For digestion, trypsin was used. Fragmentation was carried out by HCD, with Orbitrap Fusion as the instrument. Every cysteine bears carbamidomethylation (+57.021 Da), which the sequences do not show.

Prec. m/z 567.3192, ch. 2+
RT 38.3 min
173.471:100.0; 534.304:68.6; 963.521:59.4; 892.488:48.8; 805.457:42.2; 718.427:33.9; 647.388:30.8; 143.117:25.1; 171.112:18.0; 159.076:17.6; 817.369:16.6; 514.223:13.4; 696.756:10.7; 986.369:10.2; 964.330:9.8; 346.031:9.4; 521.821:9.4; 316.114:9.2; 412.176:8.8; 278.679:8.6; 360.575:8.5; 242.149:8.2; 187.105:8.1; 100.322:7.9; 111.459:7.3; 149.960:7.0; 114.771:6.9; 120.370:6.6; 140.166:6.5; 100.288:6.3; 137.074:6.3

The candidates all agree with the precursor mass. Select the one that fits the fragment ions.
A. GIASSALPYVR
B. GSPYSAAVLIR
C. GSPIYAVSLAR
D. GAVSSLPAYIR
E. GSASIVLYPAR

A

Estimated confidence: 99%
Marked peaks: 534.304 = y4 | 963.521 = y9 | 892.488 = y8 | 805.457 = y7 | 718.427 = y6 | 647.388 = y5 | 143.117 = a2 | 171.112 = b2 | 159.076 = internal AS | 242.149 = b3